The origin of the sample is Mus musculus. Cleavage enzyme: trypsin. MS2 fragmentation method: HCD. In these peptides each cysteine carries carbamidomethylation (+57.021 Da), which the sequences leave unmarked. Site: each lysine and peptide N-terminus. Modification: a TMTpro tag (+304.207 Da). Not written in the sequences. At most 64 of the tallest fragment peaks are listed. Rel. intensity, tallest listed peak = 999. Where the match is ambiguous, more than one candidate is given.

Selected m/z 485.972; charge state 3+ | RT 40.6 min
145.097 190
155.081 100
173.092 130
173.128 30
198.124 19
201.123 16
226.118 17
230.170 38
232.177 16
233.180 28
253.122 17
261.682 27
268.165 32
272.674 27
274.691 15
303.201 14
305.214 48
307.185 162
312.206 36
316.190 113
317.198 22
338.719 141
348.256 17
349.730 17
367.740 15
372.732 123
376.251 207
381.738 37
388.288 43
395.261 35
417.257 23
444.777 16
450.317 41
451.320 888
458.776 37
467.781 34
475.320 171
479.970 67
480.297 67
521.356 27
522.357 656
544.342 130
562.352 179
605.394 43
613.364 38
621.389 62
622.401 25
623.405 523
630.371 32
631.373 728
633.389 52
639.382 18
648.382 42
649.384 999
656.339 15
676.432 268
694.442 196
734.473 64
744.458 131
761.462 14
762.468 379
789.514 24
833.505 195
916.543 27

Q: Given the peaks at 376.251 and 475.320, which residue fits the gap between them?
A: Here the gap is 99.069, a match for valine (V) with its residue mass of 99.068.

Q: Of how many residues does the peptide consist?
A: The peptide has 9 residues.

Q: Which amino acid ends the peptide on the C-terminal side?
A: That is lysine (K).

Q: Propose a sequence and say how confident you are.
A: AVSSLATAK
Assignment confidence: 99%

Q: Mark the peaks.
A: 649.384 b4, 451.320 y1, 631.373 b4-H2O, 522.357 y2, 623.405 y3, 762.468 b5, 676.432 y4-H2O, 376.251 b1, 694.442 y4, 833.505 b6, 145.097 int. AT-CO, 562.352 b3, 475.320 b2, 338.719 y4-H2O++, 744.458 b5-H2O, 544.342 b3-H2O, 173.092 int. AT, 155.081 int. AT-H2O, 480.297 prec-NH3+++, 479.970 prec-H2O+++, 734.473 a5, 621.389 a4, 305.214 cleaved tag, 605.394 y3-H2O, 312.206 y3++, 395.261 y5-H2O++, 173.128 int. SL-CO, 261.682 y2++, 916.543 b7-H2O, 789.514 y5-H2O, 348.256 a1, 201.123 int. SL, 303.201 y3-H2O++

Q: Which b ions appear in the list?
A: b1, b2, b3, b4, b5 and b6.

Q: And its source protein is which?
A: Serine/threonine-protein kinase DCLK1 (Dclk1, Q9JLM8), residues 162 to 170.

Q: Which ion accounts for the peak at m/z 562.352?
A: m/z 562.352 is identified as b3, representing the first 3 residues (AVS), charge 1+.